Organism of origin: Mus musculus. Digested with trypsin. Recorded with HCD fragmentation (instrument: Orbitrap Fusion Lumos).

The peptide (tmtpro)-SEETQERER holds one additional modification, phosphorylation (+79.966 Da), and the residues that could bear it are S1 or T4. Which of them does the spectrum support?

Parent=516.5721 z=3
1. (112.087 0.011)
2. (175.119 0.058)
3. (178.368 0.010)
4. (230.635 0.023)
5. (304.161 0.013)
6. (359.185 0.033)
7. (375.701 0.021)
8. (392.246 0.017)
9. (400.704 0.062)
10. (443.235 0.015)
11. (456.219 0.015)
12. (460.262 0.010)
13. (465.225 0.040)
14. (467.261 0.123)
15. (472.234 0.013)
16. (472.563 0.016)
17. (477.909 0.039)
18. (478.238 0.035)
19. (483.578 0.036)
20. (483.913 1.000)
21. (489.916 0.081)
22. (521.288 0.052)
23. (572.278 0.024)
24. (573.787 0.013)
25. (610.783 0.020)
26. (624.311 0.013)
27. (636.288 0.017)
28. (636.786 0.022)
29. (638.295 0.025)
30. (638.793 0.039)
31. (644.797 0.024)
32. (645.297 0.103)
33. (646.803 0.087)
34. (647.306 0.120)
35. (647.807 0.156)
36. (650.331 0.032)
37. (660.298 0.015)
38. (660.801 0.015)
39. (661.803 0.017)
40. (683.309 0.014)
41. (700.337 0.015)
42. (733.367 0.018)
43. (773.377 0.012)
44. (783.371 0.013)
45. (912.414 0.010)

The modification is on T4: (tmtpro)-SEET(ph)QERER. There is a fit between b1 at 392.246, b2 at 521.288 and b3 at 650.331 and T4, and none between b1 at 392.246, b2 at 521.288 and b3 at 650.331 and S1.

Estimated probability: 0.99
Peak annotations: p-H3PO4+++ 483.913 | y6-H3PO4++ 400.704 | y1 175.119 | b2 521.288 | y7-H3PO4++ 465.225 | y5++ 359.185 | b3 650.331 | y4-NH3 572.278 | y3++ 230.635 | b4-H3PO4 733.367 | b1 392.246 | y3-NH3 443.235 | y5-NH3 700.337 | y2 304.161 | b7-H3PO4++ 573.787 | R-NH3 immonium 112.087 | y3 460.262